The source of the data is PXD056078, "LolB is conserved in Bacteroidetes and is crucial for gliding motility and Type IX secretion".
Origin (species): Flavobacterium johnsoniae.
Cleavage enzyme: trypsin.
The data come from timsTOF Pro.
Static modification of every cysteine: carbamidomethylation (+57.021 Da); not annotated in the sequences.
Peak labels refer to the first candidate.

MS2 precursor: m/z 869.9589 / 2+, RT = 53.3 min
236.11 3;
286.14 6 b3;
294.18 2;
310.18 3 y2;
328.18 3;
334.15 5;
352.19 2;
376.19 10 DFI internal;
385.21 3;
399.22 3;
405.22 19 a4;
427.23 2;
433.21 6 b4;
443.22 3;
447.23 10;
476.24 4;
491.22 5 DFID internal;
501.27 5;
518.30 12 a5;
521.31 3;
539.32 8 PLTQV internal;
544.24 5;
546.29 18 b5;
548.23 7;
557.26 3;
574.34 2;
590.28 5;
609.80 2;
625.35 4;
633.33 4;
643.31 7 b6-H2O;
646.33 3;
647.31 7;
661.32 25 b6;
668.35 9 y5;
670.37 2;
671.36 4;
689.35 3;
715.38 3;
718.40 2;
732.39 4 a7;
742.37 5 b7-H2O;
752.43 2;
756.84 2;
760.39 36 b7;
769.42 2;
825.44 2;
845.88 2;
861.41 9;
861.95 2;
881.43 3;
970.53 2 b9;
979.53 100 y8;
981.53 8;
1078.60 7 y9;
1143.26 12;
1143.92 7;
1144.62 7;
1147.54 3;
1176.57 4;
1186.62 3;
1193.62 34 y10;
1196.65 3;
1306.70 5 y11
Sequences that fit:
1. VADFIDVPLTQVMYK, very high
Molecular formula: C81H127N17O23S | Species: Flavobacterium johnsoniae | Neutral mass: 1737.903 Da